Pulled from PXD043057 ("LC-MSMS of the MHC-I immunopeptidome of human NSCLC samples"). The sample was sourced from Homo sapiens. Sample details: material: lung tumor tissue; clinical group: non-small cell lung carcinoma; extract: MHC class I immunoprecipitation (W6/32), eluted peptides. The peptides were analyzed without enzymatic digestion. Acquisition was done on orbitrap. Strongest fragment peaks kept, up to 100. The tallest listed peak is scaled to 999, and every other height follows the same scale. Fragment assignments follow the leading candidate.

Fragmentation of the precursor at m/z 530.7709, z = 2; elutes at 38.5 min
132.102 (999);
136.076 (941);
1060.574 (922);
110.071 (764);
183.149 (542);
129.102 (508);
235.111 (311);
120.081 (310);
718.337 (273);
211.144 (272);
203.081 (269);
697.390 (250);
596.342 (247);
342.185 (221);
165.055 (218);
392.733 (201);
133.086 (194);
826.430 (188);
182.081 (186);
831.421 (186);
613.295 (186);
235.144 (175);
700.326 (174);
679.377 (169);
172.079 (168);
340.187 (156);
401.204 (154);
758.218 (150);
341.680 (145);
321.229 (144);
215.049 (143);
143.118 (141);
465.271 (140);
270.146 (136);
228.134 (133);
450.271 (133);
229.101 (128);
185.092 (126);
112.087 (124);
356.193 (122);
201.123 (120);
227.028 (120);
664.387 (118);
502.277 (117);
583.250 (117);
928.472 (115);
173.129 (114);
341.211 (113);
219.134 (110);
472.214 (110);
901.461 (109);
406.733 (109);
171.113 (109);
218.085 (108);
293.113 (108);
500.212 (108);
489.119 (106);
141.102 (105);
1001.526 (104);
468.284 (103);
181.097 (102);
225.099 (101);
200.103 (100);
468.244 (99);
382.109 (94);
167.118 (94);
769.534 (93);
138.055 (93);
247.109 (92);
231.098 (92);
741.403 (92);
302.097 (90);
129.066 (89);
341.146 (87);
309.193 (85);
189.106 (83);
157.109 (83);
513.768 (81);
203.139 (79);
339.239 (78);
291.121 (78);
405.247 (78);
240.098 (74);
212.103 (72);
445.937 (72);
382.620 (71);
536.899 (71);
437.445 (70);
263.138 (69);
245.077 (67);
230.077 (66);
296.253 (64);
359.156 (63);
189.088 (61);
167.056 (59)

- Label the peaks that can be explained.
  132.102 y1 | 235.111 y2 | 697.390 b6 | 596.342 b5 | 826.430 b7 | 679.377 b6-H2O | 321.229 b3-H2O | 450.271 b4-H2O | 468.284 b4 | 339.239 b3

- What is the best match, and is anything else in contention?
  1. KPLEQTECL	99%

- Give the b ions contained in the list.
  b3, b4, b5, b6 and b7.